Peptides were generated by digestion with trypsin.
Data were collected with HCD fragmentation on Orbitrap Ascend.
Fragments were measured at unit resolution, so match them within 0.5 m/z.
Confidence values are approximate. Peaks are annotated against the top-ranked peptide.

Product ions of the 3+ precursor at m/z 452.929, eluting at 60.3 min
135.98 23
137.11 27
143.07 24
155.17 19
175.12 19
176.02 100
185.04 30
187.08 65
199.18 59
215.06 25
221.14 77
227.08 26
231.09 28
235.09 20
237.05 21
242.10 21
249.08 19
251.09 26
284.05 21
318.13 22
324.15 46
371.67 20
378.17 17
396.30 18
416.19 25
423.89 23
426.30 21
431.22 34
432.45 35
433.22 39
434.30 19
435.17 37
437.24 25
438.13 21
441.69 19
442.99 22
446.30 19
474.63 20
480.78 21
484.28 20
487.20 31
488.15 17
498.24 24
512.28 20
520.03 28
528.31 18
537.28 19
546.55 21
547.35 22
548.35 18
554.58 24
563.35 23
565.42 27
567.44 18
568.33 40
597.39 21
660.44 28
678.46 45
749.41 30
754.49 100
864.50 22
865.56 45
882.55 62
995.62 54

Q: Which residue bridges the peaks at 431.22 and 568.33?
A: The spacing comes out at 137.11. That corresponds to histidine (H), residue mass 137.06.

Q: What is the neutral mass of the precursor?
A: Taking the proton mass 1.00728 off the m/z and then multiplying by 3 gives 1355.765 Da.

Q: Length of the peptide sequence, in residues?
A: The peptide is 11 residues long.

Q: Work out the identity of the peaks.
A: 155.17 (y1 +K[+8.0142]), 318.13 (y2 +Y), 431.22 (y3 +I), 568.33 (y4 +H), 754.49 (y6 +SV), 882.55 (y7 +Q), 441.69 (y7^2), 995.62 (y8 +L), 498.24 (y8^2), 249.08 (b2 +FT), 137.11 (y1-H2O), 221.14 (a2), 135.98 (Imm-Y)

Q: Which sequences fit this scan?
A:
* FTLLQSVHIYK[+8.0142], 0.99